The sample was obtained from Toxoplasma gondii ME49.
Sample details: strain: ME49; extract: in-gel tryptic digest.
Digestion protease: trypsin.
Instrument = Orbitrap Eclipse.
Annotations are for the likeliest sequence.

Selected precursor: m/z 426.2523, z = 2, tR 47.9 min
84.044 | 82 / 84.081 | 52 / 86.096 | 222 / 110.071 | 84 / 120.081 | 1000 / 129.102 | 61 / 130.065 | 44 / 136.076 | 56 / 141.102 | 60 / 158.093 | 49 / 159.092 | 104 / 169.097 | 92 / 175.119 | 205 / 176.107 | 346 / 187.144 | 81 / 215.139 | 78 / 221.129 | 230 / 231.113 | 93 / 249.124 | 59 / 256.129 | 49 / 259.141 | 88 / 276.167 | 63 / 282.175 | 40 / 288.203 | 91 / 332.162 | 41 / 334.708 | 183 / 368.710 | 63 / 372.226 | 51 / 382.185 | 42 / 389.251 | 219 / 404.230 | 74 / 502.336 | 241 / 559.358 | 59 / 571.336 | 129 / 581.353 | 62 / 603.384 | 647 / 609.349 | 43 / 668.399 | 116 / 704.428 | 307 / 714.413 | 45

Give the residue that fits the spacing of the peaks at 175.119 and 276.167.
Gap 101.048: threonine (T), residue mass 101.048.

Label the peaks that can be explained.
175.119: y1 | 276.167: y2 | 389.251: y3 | 502.336: y4 | 603.384: y5 | 704.428: y6 | 249.124: b2 | 158.093: y1-NH3 | 259.141: y2-NH3 | 372.226: y3-NH3 | 231.113: b2-H2O | 332.162: b3-H2O | 221.129: a2 | 187.144: internal TL-CO | 215.139: internal TL | 86.096: L/I immonium | 120.081: F immonium

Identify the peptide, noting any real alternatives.
1) FTTLLTR: confident